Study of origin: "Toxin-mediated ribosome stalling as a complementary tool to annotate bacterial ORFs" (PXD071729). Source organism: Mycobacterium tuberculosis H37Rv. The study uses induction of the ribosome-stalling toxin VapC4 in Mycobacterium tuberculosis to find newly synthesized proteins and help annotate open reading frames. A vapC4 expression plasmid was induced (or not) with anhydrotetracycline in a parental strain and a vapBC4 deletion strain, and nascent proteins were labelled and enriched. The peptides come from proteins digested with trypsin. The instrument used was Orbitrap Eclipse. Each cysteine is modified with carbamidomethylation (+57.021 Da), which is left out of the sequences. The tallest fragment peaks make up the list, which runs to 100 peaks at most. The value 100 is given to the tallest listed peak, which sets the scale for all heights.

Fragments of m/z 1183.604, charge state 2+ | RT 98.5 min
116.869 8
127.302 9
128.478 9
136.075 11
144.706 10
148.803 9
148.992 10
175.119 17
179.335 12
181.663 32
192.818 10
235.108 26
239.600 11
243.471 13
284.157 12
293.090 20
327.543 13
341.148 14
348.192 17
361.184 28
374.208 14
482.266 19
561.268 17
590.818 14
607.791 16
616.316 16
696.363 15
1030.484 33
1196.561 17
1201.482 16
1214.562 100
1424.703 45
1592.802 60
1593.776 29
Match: YALLNGAAPAPLPSPNELTDADR, 90%
Modifications: none
Elemental formula: C104H164N28O35
Theoretical neutral mass: 2365.1914 Da
Matched intensity: 55%
Cleavages seen: 8 of 22
Organism: Mycobacterium tuberculosis
Order not shown by the fragments: Y1-A2, L4-A8, P9-A10, P11-L12, P13-S14, P15-D20, A21-D22
Fragment matches:
immonium Y 136.075
y1+ 175.119
b2+ 235.108
internal-PNE 341.148
b3+ 348.192
y3+ 361.184
y11++ 607.791
y9+ 1030.484
y11-H2O+ 1196.561
y11+ 1214.562
y13+ 1424.703
y15+ 1592.802